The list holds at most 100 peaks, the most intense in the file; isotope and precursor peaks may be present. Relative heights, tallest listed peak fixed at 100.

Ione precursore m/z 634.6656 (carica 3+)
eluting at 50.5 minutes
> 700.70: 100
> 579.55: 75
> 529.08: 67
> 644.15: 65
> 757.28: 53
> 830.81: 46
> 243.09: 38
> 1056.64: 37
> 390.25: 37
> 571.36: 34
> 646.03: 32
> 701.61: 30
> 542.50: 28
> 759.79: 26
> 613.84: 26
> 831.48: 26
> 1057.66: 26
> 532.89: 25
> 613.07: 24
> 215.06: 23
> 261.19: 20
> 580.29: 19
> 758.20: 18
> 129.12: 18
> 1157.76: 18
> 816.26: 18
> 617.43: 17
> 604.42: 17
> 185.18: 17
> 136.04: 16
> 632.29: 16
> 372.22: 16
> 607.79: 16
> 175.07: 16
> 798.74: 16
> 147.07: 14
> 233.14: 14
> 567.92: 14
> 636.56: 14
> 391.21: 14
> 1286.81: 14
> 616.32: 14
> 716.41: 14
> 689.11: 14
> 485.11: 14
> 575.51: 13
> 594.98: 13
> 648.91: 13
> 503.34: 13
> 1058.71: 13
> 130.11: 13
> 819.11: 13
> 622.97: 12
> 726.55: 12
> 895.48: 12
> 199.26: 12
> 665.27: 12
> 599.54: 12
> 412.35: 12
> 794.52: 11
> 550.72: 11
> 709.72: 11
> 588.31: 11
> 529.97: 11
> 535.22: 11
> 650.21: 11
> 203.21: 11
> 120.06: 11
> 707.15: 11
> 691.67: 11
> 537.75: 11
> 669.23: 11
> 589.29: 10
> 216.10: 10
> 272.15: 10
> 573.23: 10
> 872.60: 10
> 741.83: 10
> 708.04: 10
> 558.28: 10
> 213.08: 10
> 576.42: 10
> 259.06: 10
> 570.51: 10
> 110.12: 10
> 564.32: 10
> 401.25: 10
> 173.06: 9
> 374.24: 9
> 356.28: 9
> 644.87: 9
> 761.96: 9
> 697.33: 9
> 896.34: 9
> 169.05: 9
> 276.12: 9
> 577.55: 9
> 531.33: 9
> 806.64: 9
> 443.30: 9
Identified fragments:
ion	m/z
y1	147.07
b2	243.09
b3-H2O	372.22
b3	390.25
b4	503.34
y9(2+)	529.08
y10(2+)	579.55
b5	616.32
y11(2+)	644.15
y12(2+)	700.70
y13(2+)	757.28
y14(2+)	830.81
y7	831.48
y9	1056.64
y9 iso1	1057.66
y10	1157.76
y11	1286.81
Candidate sequences:
- LEM[Oxidation]LLETPQVRPC[Carbamidomethyl]ATK [99%]
Chemical formula: C81H140N22O26S2
Calculated mass: 1900.9751 Da
Precursor mass error: -0.0 ppm
Bond coverage: 8 of 15
Protein match: Uncharacterized protein (TGME49_229640, S8F075)
Protein positions: 601-616
Protein's organism: Toxoplasma gondii
Precursor neutral mass: 1900.975 Da

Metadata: Organism: Toxoplasma gondii. Protein cleavage by trypsin. Instrument: Orbitrap Eclipse. Fragments were measured at unit resolution, so match them within 0.5 m/z.